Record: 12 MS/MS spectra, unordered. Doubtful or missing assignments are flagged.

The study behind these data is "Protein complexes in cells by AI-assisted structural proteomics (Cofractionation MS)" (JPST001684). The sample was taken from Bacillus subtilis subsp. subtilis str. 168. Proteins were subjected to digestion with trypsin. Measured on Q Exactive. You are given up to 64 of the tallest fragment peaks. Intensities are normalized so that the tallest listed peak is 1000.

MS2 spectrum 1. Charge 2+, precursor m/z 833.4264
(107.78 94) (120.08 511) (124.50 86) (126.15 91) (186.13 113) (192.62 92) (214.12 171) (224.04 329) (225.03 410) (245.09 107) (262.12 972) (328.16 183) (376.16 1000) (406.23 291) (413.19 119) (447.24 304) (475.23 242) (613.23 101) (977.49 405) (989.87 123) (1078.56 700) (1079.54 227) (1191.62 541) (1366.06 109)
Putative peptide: FNNVLTSNGAEITGTK (90%)
Calculated monoisotopic mass: 1664.8370 Da
Share of listed intensity explained: 76%
Assignments:
120.08,imm(F)
186.13,int. NV-CO
214.12,int. NV
245.09,b2-NH3
262.12,b2
328.16,int. NNV
376.16,b3
406.23,y4
447.24,a4
475.23,b4
977.49,y10
1078.56,y11
1191.62,y12

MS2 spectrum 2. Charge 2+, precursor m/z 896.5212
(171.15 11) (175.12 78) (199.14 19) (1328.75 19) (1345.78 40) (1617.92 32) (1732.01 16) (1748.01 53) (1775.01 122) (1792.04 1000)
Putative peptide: VVFTPLHGTANKPVRR (60%)
Assignments:
171.15,a2
175.12,y1
199.14,b2
1328.75,y12-NH3
1345.78,y12
1617.92,b15
1792.04,p

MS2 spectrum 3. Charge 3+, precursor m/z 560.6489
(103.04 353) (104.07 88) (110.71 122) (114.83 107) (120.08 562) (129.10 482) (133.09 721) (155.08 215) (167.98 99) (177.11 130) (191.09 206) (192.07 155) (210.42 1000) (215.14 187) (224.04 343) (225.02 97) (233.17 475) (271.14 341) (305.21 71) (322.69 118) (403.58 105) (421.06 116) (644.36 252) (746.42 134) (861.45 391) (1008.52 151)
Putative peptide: GVNVPGVSVNLPGITEK (60%)
Assignments:
129.10,a2
271.14,b3
322.69,y6²⁺
644.36,y6

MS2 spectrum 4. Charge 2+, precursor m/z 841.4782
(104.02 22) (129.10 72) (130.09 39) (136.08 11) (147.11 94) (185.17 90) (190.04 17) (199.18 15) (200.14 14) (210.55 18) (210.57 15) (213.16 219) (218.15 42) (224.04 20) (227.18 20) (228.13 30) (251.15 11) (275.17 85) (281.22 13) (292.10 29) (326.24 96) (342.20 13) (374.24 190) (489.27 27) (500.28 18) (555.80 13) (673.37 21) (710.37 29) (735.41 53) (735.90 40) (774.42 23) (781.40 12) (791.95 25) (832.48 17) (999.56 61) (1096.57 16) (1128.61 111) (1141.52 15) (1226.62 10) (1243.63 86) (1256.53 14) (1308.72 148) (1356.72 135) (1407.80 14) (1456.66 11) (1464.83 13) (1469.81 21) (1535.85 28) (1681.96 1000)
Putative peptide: VLILDEPTRGVDVGAK (99%)
Calculated monoisotopic mass: 1680.9410 Da
Share of listed intensity explained: 89%
Assignments:
129.10,y1-H2O
130.09,y1-NH3
147.11,y1
185.17,a2
199.18,int. LI-CO
200.14,y2-H2O
213.16,b2
218.15,y2
227.18,int. LI
228.13,int. VGA
275.17,y3
326.24,b3
342.20,int. ILD
374.24,y4
489.27,y5
500.28,y10²⁺
555.80,y11-H2O²⁺
735.41,y14²⁺
791.95,y15²⁺
832.48,p-H2O²⁺
999.56,y10
1128.61,y11
1226.62,y12-NH3
1243.63,y12
1308.72,b12
1356.72,y13
1407.80,b13
1464.83,b14
1469.81,y14
1535.85,b15
1681.96,p

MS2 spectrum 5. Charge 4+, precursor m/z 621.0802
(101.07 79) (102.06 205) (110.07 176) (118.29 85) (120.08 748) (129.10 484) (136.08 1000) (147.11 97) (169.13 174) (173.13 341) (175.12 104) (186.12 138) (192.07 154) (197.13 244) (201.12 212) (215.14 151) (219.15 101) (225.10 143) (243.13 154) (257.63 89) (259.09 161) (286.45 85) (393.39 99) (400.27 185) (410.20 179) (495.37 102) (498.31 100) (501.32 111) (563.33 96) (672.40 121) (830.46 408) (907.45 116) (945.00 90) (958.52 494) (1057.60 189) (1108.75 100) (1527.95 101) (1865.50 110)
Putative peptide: GKNVVGTYSIEEFVQSLETPRK (90%)
Calculated monoisotopic mass: 2480.2911 Da
Share of listed intensity explained: 60%
Assignments:
101.07,imm(Q)
102.06,imm(E)
120.08,imm(F)
129.10,y1-H2O
136.08,imm(Y)
147.11,y1
173.13,int. SI-CO
186.12,b2
201.12,int. SI
215.14,int. IE-CO
243.13,int. IE
259.09,int. EE
400.27,y3
501.32,y4
830.46,y7
1057.60,y9

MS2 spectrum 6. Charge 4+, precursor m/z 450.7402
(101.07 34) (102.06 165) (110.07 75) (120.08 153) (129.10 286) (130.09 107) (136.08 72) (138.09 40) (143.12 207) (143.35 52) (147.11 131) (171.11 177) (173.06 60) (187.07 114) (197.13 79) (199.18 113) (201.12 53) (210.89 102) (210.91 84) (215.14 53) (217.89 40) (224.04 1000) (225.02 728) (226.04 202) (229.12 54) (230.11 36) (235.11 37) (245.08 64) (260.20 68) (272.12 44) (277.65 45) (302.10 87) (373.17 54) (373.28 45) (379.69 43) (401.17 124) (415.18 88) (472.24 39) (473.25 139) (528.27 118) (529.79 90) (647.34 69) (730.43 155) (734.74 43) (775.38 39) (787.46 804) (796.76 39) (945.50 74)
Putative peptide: VGDEVEIIGLQEENKK (90%)
Calculated monoisotopic mass: 1798.9313 Da
Share of listed intensity explained: 21%
Assignments:
101.07,imm(Q)
102.06,imm(E)
129.10,a2
130.09,y1-NH3
147.11,y1
272.12,b3
373.17,a4
379.69,y6-NH3²⁺
401.17,b4
473.25,y8²⁺
529.79,y9²⁺
647.34,y5
945.50,y8

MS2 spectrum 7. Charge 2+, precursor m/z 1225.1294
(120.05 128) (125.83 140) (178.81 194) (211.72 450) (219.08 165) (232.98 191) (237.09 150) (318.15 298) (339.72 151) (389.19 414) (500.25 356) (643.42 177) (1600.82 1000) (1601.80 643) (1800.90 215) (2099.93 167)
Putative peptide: M[+15.9949]AVAFISIPSVDDSELDELIIR (90%)
Calculated monoisotopic mass: 2448.2458 Da
Share of listed intensity explained: 45%
Assignments:
120.05,a1
219.08,b2
318.15,b3
389.19,b4
643.42,y5
1600.82,y14

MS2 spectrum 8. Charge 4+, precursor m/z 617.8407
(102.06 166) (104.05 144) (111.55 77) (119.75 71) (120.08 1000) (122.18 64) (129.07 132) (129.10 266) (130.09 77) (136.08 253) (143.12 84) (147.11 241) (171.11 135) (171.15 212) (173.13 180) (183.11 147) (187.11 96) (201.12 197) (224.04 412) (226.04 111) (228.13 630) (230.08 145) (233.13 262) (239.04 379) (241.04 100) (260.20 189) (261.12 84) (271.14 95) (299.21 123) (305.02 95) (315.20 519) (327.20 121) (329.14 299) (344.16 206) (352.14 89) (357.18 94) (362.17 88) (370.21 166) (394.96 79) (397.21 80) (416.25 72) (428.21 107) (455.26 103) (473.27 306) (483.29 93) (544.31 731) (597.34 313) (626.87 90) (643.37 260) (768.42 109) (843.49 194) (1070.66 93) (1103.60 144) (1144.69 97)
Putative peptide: GAVVAAGAIVVNDVEPYTVVAGTPAK (90%)
Calculated monoisotopic mass: 2467.3322 Da
Share of listed intensity explained: 60%
Assignments:
102.06,imm(E)
129.07,b2
129.10,y1-H2O
130.09,y1-NH3
136.08,imm(Y)
143.12,int. AV-CO
147.11,y1
171.11,int. AV
201.12,y2-NH3
228.13,b3
230.08,int. ND
233.13,int. PY-CO
261.12,int. PY
271.14,int. AAGA
299.21,a4
315.20,y3
327.20,b4
329.14,int. VND
344.16,int. PYT-H2O
362.17,int. PYT
416.25,y4
428.21,int. VVND
455.26,y5-H2O
473.27,y5
544.31,y6
597.34,b8
643.37,y7
843.49,y9
1103.60,y11

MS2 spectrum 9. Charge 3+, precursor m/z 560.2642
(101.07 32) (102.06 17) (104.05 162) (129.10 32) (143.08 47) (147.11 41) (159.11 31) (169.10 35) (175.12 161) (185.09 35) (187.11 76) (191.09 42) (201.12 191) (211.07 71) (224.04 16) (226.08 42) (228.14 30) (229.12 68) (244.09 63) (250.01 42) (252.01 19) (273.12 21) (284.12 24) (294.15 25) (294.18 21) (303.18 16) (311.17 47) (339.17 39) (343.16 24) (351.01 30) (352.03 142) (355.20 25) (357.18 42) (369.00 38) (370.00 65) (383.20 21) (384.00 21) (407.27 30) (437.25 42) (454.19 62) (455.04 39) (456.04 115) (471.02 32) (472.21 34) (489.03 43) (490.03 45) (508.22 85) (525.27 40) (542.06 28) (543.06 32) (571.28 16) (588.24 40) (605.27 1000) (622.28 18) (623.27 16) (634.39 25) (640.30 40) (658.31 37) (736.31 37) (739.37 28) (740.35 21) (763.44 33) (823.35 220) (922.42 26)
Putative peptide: ENIDVSVVSMPSMDR (99%)
Calculated monoisotopic mass: 1677.7702 Da
Share of listed intensity explained: 66%
Assignments:
102.06,a1
104.05,imm(M)
159.11,int. VS-CO
169.10,int. VS-H2O
175.12,y1
185.09,int. PS
187.11,int. VS
201.12,int. ID-CO
226.08,b2-H2O
228.14,int. NI
229.12,int. ID
244.09,b2
273.12,y2-NH3
339.17,b3-H2O
343.16,int. NID
357.18,b3
454.19,b4-H2O
472.21,b4
508.22,y4
571.28,b5
588.24,y5-NH3
605.27,y5
640.30,b6-H2O
658.31,b6
736.31,y6
739.37,b7-H2O
740.35,b7-NH3
823.35,y7
922.42,y8

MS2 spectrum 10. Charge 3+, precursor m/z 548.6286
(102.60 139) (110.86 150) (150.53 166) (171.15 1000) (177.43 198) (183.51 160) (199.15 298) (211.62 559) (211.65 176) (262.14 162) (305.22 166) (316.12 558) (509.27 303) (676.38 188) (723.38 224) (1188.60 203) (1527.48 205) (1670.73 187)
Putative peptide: VVDEAINQVSSQRAK (60%)
Assignments:
171.15,a2
199.15,b2
316.12,int. DEA
509.27,y9²⁺
676.38,y6
723.38,y13²⁺

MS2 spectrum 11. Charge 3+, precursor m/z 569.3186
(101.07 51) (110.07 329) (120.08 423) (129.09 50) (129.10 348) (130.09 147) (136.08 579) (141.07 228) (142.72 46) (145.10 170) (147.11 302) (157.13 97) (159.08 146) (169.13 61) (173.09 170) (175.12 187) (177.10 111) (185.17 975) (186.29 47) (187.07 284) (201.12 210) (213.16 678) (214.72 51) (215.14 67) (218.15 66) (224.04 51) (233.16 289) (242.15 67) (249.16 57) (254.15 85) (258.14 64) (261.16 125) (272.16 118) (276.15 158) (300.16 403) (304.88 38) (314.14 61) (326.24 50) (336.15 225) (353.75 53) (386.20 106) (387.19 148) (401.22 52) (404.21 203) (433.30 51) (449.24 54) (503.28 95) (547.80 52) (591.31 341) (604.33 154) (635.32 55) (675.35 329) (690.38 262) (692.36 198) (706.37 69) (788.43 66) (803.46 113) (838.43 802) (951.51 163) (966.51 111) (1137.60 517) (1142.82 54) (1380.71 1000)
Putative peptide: VIIAGAGGAAHLPGMTAAK (90%)
Calculated monoisotopic mass: 1704.9345 Da
Share of listed intensity explained: 42%
Assignments:
110.07,imm(H)
129.10,y1-H2O
130.09,y1-NH3
145.10,y3²⁺
147.11,y1
185.17,a2
201.12,y2-NH3
213.16,b2
218.15,y2
242.15,int. IAG
272.16,y3-NH3
326.24,b3
386.20,y8-NH3²⁺
591.31,y13²⁺
675.35,y7
788.43,y8
1380.71,y16

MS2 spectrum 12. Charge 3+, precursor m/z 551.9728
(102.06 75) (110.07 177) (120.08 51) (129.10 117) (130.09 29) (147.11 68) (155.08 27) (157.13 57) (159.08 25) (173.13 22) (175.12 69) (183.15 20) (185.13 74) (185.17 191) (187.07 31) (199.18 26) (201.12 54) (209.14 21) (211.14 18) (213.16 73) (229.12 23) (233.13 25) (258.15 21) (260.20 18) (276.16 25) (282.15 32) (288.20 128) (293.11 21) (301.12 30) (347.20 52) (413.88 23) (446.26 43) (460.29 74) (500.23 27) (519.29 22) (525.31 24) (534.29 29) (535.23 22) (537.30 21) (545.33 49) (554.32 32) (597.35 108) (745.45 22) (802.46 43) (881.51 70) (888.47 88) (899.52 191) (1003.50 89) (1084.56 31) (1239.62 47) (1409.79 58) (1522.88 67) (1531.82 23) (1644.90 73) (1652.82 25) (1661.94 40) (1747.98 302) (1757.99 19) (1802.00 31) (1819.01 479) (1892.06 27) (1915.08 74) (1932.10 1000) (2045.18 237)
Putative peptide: IAAPTTAEPGTVVAVEK (90%)
Calculated monoisotopic mass: 1652.8985 Da
Share of listed intensity explained: 18%
Assignments:
102.06,imm(E)
129.10,y1-H2O
130.09,y1-NH3
147.11,y1
157.13,a2
185.13,b2
258.15,y2-H2O
276.16,y2
446.26,y4
537.30,b6-H2O
545.33,y5
745.45,y7
802.46,y8
881.51,y9-H2O
899.52,y9